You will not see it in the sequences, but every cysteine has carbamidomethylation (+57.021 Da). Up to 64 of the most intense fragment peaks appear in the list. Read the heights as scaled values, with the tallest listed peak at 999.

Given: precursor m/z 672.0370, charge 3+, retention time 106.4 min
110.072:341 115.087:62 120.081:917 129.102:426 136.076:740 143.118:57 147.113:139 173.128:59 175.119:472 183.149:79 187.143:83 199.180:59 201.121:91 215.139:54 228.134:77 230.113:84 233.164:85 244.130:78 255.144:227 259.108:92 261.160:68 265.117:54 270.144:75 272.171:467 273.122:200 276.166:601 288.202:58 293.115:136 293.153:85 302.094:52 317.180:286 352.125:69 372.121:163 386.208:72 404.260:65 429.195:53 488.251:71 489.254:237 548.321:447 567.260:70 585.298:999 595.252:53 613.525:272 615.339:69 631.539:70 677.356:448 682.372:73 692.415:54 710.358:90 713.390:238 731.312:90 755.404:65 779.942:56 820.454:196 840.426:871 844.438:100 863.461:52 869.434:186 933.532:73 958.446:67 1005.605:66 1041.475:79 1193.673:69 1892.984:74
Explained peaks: {"y1 +R": 175.119, "y2 +T": 276.166, "y5 +PPD": 585.298, "y5++": 293.153, "y7 +GL": 755.404, "Imm-F": 120.081}
Best hit: KITQVIEFSVNGLPPDTR (90%)
Mods: none; Measured neutral mass: 2013.089 Da
Probable second peptide in the scan: IFMHSDLNTLYEYIPR (3+, m/z 671.34): b2 261.160, y2 272.171, y4 548.321, y5 677.356, b6 731.312, y6 840.426, b8 958.446

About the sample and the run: This sample is of Apis mellifera origin. Protease used: trypsin. Instrument used: Q Exactive.